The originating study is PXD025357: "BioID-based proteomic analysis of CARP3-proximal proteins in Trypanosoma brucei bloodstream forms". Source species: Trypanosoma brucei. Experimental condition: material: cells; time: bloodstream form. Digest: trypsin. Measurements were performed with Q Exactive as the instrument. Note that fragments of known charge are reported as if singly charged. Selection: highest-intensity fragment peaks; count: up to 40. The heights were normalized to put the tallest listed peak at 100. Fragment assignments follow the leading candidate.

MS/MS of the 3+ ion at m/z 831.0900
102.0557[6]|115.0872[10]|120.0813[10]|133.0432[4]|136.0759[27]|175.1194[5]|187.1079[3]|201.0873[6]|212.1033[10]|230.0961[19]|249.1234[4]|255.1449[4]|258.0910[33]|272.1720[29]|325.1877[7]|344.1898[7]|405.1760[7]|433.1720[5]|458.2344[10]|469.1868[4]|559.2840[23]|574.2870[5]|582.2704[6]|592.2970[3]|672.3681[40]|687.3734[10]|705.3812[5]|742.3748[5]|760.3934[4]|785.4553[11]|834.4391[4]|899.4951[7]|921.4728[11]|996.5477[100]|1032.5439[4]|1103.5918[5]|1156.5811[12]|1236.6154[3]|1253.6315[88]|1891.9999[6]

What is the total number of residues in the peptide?
22 residues.

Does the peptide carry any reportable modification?
Reportable modification: yes; carbamidomethylation on C13.

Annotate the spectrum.
y1 = 175.1194; y2 = 272.1720; y4 = 458.2344; y5 = 559.2840; y6 = 672.3681; y7 = 785.4553; y8 = 899.4951; y9 = 996.5477; y10 = 1156.5811; y11 = 1253.6315; b2 = 249.1234; b5 = 592.2970; b6 = 705.3812; y2-NH3 = 255.1449; y11-NH3 = 1236.6154; b5-H2O = 574.2870; b6-H2O = 687.3734; b7-H2O = 834.4391; b8-H2O = 921.4728; int SV = 187.1079; int AE = 201.0873; int PN = 212.1033; int PC[Carbamidomethyl]-CO = 230.0961; int PC[Carbamidomethyl] = 258.0910; int PNI = 325.1877; int PC[Carbamidomethyl]PN = 469.1868; int PC[Carbamidomethyl]PNI = 582.2704; immonium E = 102.0557; immonium F = 120.0813; immonium C(cam) = 133.0432

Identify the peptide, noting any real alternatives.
{"FTLTELFSVAEPC[Carbamidomethyl]PNILTGEPR": "99%"}